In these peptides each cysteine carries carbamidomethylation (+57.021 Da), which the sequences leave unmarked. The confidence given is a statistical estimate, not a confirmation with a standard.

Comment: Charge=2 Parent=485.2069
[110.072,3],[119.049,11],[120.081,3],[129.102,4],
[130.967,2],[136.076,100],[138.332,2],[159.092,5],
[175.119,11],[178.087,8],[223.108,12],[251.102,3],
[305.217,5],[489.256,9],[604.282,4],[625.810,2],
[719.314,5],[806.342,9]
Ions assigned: y1 = 175.119; y3 = 489.256; y4 = 604.282; y5 = 719.314; y6 = 806.342; b2 = 251.102; a2 = 223.108; immonium Y = 136.076; immonium W = 159.092
Rank 1: YSDDWQR
Confidence: high, 99%
Mods: none | Formula: C42H56N12O15 | Precursor error: +0.5 ppm | Matched intensity: 80% | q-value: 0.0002 | Protein match: Cbb3-type cytochrome oxidase, monoheme subunit II (ccoO, Q0K9A7)

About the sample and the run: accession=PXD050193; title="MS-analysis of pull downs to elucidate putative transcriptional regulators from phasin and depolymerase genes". The sample was prepared from Cupriavidus necator H16. Experimental condition: strain: Re2058/pCB113 (derived from H16); material: promoter pull-down eluate from crude protein extract; medium: mineral salts medium with canola oil and urea; treatment: promoter DNA pull-down. The peptides result from digestion with trypsin. Spectrometer: Q Exactive HF. Where isotope peaks gave a fragment's charge, it was converted to its singly charged m/z.